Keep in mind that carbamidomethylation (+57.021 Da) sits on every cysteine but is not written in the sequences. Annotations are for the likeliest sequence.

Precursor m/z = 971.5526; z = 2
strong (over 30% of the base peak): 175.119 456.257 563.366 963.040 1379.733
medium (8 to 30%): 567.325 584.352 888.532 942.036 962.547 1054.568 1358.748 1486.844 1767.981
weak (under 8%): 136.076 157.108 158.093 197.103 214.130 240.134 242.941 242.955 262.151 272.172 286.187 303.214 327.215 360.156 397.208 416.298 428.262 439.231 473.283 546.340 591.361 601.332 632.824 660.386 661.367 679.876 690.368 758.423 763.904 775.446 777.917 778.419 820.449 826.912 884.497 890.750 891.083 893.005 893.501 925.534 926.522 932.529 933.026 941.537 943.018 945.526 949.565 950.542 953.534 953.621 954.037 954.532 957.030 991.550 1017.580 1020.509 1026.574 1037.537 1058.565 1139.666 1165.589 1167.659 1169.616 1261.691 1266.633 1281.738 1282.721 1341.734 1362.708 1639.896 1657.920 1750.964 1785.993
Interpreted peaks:
157.11,y1-H2O
158.09,y1-NH3
175.12,y1
197.10,b2-NH3
214.13,b2
286.19,y2-NH3
303.21,y2
327.22,b3
360.16,int. PDF
416.30,y3
428.26,a4
439.23,b4-NH3
456.26,b4
546.34,y4-NH3
563.37,y4
567.33,b5-NH3
584.35,b5
601.33,int. PDFIK
660.39,y5-H2O
661.37,y5-NH3
679.88,y11^2+
690.37,b12^2+
758.42,y6-NH3
763.90,b13^2+
775.45,y6
820.45,b14^2+
884.50,b15^2+
888.53,y7
893.50,y15^2+
925.53,b8
962.55,precursor-H2O^2+
963.04,precursor-NH3^2+
1017.58,y8
1026.57,a9
1037.54,b9-NH3
1054.57,b9
1139.67,a10
1167.66,b10
1261.69,y10
1358.75,y11
1362.71,b12-NH3
1379.73,b12
1486.84,y12
1639.90,b14
1750.96,b15-NH3
1767.98,b15
1785.99,y15
Best candidate: RGIEKPPFELPDFIKR
Assignment confidence: 99%
Mods: none
Theoretical neutral mass: 1941.0836 Da
Intensity explained: 85%
Bond coverage: 13 of 15
Neutral mass: 1941.091 Da
Residues whose order the peaks leave open: P7-F8, P11-D12

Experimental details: Sample source (organism): Homo sapiens. Sample conditions: strain: HEK293T; material: cells; treatment: control immunoprecipitation. Peptides were produced with trypsin as the protease. The peptide ions were fragmented by HCD.